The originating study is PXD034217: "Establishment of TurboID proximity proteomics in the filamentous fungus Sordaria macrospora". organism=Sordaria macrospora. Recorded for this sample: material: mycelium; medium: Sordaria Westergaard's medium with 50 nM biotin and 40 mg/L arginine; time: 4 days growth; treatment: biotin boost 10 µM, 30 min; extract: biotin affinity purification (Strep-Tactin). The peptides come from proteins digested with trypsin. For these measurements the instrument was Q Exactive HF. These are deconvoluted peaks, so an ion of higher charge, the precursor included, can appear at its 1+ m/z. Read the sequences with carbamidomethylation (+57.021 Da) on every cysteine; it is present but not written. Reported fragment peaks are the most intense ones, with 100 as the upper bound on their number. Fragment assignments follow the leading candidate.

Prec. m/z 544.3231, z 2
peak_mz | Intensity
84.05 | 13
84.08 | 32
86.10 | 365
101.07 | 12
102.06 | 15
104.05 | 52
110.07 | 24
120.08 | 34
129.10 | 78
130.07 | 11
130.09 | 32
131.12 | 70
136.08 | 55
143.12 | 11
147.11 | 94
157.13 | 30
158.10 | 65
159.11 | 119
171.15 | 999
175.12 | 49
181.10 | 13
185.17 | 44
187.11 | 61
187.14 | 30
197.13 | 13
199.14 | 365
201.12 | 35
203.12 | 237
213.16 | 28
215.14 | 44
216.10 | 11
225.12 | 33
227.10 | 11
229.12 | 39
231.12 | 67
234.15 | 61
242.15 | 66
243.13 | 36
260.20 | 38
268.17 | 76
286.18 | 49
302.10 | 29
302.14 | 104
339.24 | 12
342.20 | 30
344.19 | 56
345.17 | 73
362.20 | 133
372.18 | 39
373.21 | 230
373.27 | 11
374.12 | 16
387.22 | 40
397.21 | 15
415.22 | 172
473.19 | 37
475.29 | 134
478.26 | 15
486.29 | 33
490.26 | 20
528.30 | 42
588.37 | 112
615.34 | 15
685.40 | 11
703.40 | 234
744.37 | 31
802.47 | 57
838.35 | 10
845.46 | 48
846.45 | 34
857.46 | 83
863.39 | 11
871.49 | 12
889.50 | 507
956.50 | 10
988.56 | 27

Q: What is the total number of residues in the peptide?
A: Number of residues: 10.

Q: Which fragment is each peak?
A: 147.11 is y1 +K, 234.15 is y2 +S, 362.20 is y3 +Q, 475.29 is y4 +I, 588.37 is y5 +I, 703.40 is y6 +D, 802.47 is y7 +V, 889.50 is y8 +S, 199.14 is b2 +VV, 286.18 is b3 +S, 129.10 is y1-H2O, 130.09 is y1-NH3, 344.19 is y3-H2O, 345.17 is y3-NH3, 871.49 is y8-H2O, 268.17 is b3-H2O, 171.15 is a2, 159.11 is internal VS-CO, 187.11 is internal VS, 201.12 is internal DI-CO, 216.10 is internal QS, 229.12 is internal DI, 242.15 is internal IQ, 302.14 is internal SVD, 342.20 is internal DII, 415.22 is internal SVDI, 84.05 is immonium Q-NH3, 84.08 is immonium K-NH3, 86.10 is immonium L/I, 101.07 is immonium Q

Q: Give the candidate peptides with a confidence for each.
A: VVSVDIIQSK
Conf.: 0.99

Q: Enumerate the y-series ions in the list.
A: y1, y2, y3, y4, y5, y6, y7 and y8.

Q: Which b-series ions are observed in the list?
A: b2 and b3.

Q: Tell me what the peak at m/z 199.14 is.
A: At m/z 199.14 the ion is b2, which denotes the first 2 residues (VV), charge 1+.